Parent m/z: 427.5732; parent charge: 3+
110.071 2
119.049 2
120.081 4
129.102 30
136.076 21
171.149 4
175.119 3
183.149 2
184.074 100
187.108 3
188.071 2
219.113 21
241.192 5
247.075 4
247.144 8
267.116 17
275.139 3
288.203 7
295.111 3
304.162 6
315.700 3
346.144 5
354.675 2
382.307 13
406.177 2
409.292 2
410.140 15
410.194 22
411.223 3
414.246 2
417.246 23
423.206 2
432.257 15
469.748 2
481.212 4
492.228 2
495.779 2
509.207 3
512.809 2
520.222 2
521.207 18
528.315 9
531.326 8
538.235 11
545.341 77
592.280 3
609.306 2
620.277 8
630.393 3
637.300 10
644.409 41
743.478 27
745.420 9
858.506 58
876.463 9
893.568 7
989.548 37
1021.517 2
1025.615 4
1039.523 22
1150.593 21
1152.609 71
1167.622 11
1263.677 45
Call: KYMDVVKERI
P(correct): 0.99
Runners-up: none close
Modifications: none | Elemental formula: C57H97N15O16S | Matched intensity: 54% | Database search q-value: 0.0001 | Organism: Homo sapiens | Neutral mass: 1279.698 Da
Peaks accounted for: imm(Y) at 136.076, int(MD) at 247.075, int(YM-CO) at 267.116, b2-NH3 at 275.139, y2 at 288.203, int(YM) at 295.111, int(MDV) at 346.144, b3-NH3 at 406.177, int(YMD) at 410.140, int(KER) at 414.246, y3 at 417.246, b3 at 423.206, int(YMDV) at 509.207, b4-H2O at 520.222, b4-NH3 at 521.207, y4-NH3 at 528.315, b4 at 538.235, y4 at 545.341, a5 at 609.306, b5-NH3 at 620.277, b5 at 637.300, y5 at 644.409, y6 at 743.478, y7 at 858.506, y8 at 989.548, y9 at 1152.609

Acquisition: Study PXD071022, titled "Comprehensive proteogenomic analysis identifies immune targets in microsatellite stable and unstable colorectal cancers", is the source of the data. Organism(s): Homo sapiens. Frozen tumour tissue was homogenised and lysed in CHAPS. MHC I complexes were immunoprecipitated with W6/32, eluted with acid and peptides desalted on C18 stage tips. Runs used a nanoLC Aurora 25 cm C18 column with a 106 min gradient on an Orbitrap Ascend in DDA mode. Sample conditions: material: primary tumor tissue (colon); clinical group: colorectal adenocarcinoma; extract: HLA class I peptides (W6/32 immunoprecipitation). The analysis was done without digesting the sample with a protease. The spectra were recorded on Orbitrap Ascend.